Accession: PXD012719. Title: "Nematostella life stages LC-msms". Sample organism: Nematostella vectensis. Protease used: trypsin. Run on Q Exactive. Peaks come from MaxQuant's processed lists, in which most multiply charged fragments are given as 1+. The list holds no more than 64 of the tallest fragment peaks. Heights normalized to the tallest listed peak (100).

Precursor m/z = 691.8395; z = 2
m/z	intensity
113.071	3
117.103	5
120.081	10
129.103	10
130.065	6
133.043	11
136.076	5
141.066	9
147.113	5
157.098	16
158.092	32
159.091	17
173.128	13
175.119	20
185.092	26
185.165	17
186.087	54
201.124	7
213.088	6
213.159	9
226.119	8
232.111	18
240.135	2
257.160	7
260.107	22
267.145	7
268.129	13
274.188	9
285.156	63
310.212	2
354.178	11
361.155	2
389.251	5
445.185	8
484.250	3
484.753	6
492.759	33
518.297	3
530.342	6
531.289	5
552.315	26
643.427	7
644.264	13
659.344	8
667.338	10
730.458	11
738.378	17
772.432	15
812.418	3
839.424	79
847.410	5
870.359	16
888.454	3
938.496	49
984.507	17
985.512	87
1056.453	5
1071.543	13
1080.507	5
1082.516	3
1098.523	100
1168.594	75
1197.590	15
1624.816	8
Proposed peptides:
  NAVC[+57.0215]VTADYTLR, probability 99%
Error: -1.1 ppm
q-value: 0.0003
What each peak is:
113.071	3	none
117.103	5	none
120.081	10	none
129.103	10	none
130.065	6	none
133.043	11	immonium C(cam)
136.076	5	immonium Y
141.066	9	none
147.113	5	none
157.098	16	none
158.092	32	a2
159.091	17	none
173.128	13	int(VT-CO)
175.119	20	y1
185.092	26	none
185.165	17	none
186.087	54	b2
201.124	7	int(VT)
213.088	6	none
213.159	9	none
226.119	8	none
232.111	18	int(VC[+57.0215]-CO)
240.135	2	none
257.160	7	a3
260.107	22	int(VC[+57.0215])
267.145	7	b3-H2O
268.129	13	b3-NH3
274.188	9	none
285.156	63	b3
310.212	2	none
354.178	11	none
361.155	2	int(C[+57.0215]VT)
389.251	5	y3
445.185	8	b4
484.250	3	none
484.753	6	none
492.759	33	none
518.297	3	none
530.342	6	none
531.289	5	none
552.315	26	y4
643.427	7	none
644.264	13	none
659.344	8	none
667.338	10	y5
730.458	11	none
738.378	17	y6
772.432	15	none
812.418	3	none
839.424	79	y7
847.410	5	none
870.359	16	none
888.454	3	none
938.496	49	y8
984.507	17	none
985.512	87	none
1056.453	5	none
1071.543	13	none
1080.507	5	y9-H2O
1082.516	3	none
1098.523	100	y9
1168.594	75	none
1197.590	15	y10
1624.816	8	none